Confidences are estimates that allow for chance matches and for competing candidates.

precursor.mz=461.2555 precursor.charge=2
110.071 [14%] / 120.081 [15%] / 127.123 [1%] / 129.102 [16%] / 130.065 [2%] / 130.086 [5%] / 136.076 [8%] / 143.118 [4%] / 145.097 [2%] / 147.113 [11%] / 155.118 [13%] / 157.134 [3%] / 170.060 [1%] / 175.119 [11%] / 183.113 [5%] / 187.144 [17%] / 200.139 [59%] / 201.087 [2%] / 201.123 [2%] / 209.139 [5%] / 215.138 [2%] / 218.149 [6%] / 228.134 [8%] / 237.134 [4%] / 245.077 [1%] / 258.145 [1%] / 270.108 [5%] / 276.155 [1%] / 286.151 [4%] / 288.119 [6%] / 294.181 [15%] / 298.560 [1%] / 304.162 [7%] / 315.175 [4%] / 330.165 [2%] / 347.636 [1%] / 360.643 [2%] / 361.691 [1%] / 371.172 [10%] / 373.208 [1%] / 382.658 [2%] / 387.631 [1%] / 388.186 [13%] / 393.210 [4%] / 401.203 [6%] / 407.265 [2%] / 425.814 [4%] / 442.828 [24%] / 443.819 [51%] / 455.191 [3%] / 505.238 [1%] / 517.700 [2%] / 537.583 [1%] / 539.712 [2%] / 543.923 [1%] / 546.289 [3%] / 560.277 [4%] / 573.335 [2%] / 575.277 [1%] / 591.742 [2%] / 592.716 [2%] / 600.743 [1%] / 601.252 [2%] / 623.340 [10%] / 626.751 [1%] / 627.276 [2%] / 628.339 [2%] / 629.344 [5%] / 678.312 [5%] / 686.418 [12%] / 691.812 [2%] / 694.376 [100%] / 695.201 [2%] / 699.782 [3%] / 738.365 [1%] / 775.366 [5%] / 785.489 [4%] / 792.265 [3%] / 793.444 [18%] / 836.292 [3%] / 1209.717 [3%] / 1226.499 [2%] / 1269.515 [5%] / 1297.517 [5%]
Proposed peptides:
- (+57.02)-AVASEIFK	0.85
Modified residues: carbamidomethylation on the N-terminus
Calculated mass: 920.4967 Da
Precursor mass error: -0.3 ppm
Bonds covered: 6 of 7
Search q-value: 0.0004
Source protein: Unconventional myosin-Ic (MYO1C, O00159)
Species: Homo sapiens
Measured neutral mass: 920.496 Da
Residues the ladder does not order: S4-E5
Peak assignments:
y6	694.376
a2	200.139
y7	793.444
y1-H2O	129.102
y2	294.181
imm. F	120.081
y1	147.113
y5	623.340
b2	228.134
internal ASE	288.119
internal ASEI	401.203
internal ASE-H2O	270.108
y1-NH3	130.086
internal SEI	330.165
y3	407.265
internal VAS	258.145

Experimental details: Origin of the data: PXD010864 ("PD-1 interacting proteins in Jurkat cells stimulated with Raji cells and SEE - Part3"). Source species: Homo sapiens. Protease used: trypsin. Mass spectrometer: Orbitrap Fusion Lumos. The software merged each recognised isotope cluster into one peak at charge 1.